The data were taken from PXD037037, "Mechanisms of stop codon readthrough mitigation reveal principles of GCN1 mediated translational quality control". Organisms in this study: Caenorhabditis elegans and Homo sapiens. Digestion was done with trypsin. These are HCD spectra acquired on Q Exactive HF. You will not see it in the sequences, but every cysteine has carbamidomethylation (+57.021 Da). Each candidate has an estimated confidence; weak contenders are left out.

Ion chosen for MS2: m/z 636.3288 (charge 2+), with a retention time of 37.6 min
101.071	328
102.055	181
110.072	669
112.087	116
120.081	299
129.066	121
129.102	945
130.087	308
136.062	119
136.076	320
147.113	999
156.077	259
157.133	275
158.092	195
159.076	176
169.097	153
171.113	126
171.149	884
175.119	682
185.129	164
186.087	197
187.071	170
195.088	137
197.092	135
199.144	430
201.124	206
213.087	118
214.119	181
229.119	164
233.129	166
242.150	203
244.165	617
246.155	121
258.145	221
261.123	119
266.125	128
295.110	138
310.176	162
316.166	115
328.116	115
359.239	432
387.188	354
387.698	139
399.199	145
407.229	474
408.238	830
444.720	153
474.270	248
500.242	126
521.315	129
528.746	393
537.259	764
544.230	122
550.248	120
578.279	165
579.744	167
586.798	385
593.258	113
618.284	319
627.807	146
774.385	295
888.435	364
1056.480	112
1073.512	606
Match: VVGQNHYDIAR, very strong, 99%
Mods: none | Precursor error: +1.0 ppm | Intensity explained: 51% | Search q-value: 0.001 | Source protein: ATP synthase subunit beta, mitochondrial (atp-2, P46561) | Precursor neutral mass: 1270.643 Da | Residues the ladder does not order: G3-Q4, H6-Y7
Fragment annotation: 101.07 is Q immonium, 110.07 is H immonium, 112.09 is R-NH3 immonium, 136.08 is Y immonium, 157.13 is IA-CO internal, 158.09 is y1-NH3, 171.15 is a2, 175.12 is y1, 185.13 is IA internal, 186.09 is GQ internal, 199.14 is b2, 201.12 is DI-CO internal, 229.12 is DI internal, 246.16 is y2, 359.24 is y3, 387.70 is y6^2, 399.20 is VGQN internal, 444.72 is y7^2, 474.27 is y4, 500.24 is y8-NH3^2, 528.75 is y9-NH3^2, 537.26 is y9^2, 578.28 is y10-NH3^2, 586.80 is y10^2, 627.81 is precursor-NH3^2, 774.39 is y6, 888.44 is y7, 1056.48 is y9-NH3, 1073.51 is y9